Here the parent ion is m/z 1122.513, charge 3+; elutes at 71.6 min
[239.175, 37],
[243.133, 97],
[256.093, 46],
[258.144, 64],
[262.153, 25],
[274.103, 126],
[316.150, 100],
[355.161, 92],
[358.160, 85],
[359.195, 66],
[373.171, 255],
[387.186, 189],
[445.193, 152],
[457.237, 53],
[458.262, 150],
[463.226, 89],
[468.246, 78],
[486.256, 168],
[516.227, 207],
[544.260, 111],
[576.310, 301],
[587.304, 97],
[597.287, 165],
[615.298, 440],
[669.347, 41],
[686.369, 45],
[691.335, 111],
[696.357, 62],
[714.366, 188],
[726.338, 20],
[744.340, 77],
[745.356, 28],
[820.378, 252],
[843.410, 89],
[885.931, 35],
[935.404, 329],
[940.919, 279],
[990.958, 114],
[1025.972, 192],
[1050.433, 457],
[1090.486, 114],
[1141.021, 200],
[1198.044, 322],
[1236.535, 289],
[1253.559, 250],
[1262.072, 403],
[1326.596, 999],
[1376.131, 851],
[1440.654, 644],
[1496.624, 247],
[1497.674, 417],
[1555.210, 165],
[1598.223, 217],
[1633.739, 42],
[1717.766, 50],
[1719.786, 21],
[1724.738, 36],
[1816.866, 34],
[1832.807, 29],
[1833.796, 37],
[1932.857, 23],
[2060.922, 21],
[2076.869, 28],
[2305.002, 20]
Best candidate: VASDLEVEQNTEAVREVEMSVDDEDINSSR
Probability: 0.99
Next best: none
Chemical formula: C135H221N39O59S
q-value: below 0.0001
Protein: Anillin (Anln, Q8K298)
Location: 529-558
Organism: Mus musculus
Observed mass: 3364.517 Da
Marked peaks:
262.153 → y2
463.226 → y4
576.310 → y5
691.335 → y6
820.378 → y7
935.404 → y8
1050.433 → y9
1236.535 → y11
1496.624 → y13
1724.738 → y15
940.919 → y16²⁺
1025.972 → y18²⁺
1090.486 → y19²⁺
1141.021 → y20²⁺
1198.044 → y21²⁺
1262.072 → y22²⁺
1326.596 → y23²⁺
1376.131 → y24²⁺
1440.654 → y25²⁺
1598.223 → y28²⁺
1633.739 → y29²⁺
258.144 → b3
373.171 → b4
486.256 → b5
615.298 → b6
714.366 → b7
843.410 → b8
885.931 → b16²⁺
1253.559 → y22-NH3²⁺
355.161 → b4-H2O
468.246 → b5-H2O
597.287 → b6-H2O
696.357 → b7-H2O
458.262 → a5
587.304 → a6
686.369 → a7
243.133 → internal-LE
256.093 → internal-ASD-H2O
274.103 → internal-ASD
316.150 → internal-SDL
358.160 → internal-DLE
387.186 → internal-ASDL
445.193 → internal-SDLE

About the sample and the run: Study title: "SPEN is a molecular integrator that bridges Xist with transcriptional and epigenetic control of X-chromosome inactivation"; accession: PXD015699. Taxon: Mus musculus. Sample conditions: material: nuclear extract; extract: GFP-trap immunoprecipitate. Protease for the digest: trypsin. Mass spectrometer: Q Exactive HF-X. Fragmentation method: HCD.